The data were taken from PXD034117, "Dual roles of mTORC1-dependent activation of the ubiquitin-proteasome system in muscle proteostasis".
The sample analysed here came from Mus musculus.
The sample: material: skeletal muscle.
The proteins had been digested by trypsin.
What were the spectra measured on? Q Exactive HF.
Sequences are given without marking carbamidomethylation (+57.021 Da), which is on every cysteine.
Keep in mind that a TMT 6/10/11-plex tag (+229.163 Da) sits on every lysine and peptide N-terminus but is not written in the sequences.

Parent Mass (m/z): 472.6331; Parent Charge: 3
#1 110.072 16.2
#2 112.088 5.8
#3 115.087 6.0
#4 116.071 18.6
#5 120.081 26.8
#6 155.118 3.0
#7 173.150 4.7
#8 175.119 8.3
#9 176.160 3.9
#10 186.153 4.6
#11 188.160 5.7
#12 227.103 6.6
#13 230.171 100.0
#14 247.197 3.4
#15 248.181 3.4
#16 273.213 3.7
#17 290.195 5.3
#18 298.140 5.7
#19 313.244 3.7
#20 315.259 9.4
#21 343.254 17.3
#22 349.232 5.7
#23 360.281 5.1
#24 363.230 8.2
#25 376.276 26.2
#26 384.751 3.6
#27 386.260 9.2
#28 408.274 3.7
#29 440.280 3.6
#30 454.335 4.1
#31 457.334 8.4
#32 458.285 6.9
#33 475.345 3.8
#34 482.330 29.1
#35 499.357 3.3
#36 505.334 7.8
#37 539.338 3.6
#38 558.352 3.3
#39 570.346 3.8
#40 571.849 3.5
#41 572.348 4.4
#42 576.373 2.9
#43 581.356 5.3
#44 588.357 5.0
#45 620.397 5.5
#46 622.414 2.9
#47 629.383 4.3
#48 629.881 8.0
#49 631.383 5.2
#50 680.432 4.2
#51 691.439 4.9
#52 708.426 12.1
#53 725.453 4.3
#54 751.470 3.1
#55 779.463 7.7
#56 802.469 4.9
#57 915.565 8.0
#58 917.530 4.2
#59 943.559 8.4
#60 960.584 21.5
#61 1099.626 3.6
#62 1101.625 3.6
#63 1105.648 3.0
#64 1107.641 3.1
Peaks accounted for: 116.071 (y1), 620.397 (y3), 691.439 (y4), 917.530 (y6), 343.254 (b1), 499.357 (b2), 725.453 (b4), 363.230 (b4^2), 943.559 (b6), 802.469 (y5-H2O), 482.330 (b2-NH3), 290.195 (b3-NH3^2), 708.426 (b4-NH3), 779.463 (b5-NH3), 315.259 (a1), 915.565 (a6), 298.140 (int PEA), 576.373 (int AFK), 112.088 (imm. R-NH3), 120.081 (imm. F), 230.171 (tag ion)
Matches:
1. IRPEAFKP [very high, 99%]
Mods: only the fixed ones
Chemical formula: C61[13C]8H112N14[15N]2O15
Theoretical neutral mass: 1414.8702 Da
Share of listed intensity explained: 54%
Backbone bonds with an ion: 6 of 7
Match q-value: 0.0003
Precursor neutral mass: 1414.877 Da
Order not fixed by the main ion series: P3-E4